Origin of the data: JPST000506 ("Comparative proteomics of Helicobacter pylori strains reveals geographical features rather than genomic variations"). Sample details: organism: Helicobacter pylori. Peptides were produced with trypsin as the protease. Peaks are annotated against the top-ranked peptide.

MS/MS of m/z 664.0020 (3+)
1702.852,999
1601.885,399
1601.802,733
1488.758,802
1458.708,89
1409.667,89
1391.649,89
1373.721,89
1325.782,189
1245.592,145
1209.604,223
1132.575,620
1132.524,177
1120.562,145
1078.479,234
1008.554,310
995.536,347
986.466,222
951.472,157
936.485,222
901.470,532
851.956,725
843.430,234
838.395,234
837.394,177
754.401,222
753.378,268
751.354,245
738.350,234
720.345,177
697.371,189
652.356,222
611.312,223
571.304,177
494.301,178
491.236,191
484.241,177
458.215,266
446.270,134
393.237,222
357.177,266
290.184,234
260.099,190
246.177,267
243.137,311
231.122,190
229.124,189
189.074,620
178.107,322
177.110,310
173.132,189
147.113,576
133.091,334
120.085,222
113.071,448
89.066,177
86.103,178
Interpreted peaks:
147.113	y1 +K
246.177	y2 +V
494.301	y4 +TF
995.536	y8
1132.575	y9 +H
1373.721	y11 +QI
1488.758	y12 +D
1702.852	y14 +TL
851.956	y14^2
901.470	y15^2 +V
843.430	y14-NH3^2
357.177	int. LDQ
Best hit: GMVTLDQIHEIMQTFVK, 99%
Formula: C88H144N22O26S2 | Error: -11.1 ppm | Bond coverage: 9 of 16 | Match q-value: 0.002 | Protein's organism: Helicobacter pylori | Cleavage: one end was not made by the enzyme | Order taken from the database: G1-M2, T4-L5, Q7-I8, E10-Q13, T14-F15